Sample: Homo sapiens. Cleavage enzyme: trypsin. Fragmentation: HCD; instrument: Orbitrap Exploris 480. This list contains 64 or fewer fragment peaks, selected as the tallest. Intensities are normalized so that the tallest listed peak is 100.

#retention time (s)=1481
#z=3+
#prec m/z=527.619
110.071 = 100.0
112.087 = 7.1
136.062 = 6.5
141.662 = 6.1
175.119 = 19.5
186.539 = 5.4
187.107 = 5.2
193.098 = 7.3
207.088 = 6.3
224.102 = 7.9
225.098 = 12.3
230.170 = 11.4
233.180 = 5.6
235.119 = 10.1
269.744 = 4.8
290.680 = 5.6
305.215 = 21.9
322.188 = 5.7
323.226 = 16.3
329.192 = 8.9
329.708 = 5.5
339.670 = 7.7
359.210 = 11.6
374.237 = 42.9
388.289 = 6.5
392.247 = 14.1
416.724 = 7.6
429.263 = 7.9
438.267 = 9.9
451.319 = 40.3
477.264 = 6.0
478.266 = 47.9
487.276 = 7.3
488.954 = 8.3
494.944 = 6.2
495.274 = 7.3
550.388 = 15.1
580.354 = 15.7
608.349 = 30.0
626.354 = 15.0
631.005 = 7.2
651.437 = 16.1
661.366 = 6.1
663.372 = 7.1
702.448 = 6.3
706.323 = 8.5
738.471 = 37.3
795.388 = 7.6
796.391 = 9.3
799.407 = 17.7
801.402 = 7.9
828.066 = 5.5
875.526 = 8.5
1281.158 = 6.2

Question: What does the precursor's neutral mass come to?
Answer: Neutral mass = 3 × (m/z − 1.00728) = 1579.835 Da.

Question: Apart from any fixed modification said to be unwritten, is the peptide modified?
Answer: Yes, a TMTpro tag on the N-terminus, phosphorylation on S1 and a TMTpro tag on K8.

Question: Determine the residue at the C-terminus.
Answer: Lysine, written K.

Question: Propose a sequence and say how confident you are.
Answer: (+304.21)-S(+79.97)PHHSTVK(+304.21) (secure, 99%)

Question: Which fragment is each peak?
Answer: 110.071: imm H | 451.319: y1 | 738.471: y4 | 608.349: b3-98 | 305.215: whole tag | 651.437: y3 | 550.388: y2 | 438.267: y5^2 | 875.526: y5 | 706.323: b3 | 429.263: y5-18^2 | 416.724: b5-98^2

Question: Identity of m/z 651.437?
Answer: Peak at m/z 651.437, assigned y3: the last 3 residues (TVK), charge 1+.

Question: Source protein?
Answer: Smad nuclear-interacting protein 1 (SNIP1, Q8TAD8), residues 99 to 106.